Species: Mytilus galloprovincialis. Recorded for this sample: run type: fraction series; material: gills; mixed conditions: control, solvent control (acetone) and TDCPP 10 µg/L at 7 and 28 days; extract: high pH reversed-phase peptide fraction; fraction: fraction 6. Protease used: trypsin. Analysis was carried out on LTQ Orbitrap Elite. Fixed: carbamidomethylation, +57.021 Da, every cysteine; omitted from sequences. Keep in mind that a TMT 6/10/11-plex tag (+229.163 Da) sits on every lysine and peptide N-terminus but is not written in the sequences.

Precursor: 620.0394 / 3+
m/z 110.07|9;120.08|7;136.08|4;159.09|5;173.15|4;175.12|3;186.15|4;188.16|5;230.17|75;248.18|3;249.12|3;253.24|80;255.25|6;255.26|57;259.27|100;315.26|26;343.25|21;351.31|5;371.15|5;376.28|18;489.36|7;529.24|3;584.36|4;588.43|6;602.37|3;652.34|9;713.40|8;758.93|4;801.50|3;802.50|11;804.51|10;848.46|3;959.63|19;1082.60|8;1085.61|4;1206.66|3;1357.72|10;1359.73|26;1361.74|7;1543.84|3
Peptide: IPGSEWPEKK
Estimated confidence: 99%
Modifications: only the fixed ones | Elemental formula: C78[13C]12H143N16[15N]3O22 | Theoretical neutral mass: 1857.0969 Da | Precursor mass error: -0.3 ppm | Measured neutral mass: 1857.096 Da | Residues whose order the peaks leave open: P2-S4, P7-K9
Fragment annotation:
- 376.28: y1
- 959.63: y4
- 343.25: b1
- 584.36: b4
- 713.40: b5
- 315.26: a1
- 159.09: W immonium
- 230.17: cleaved tag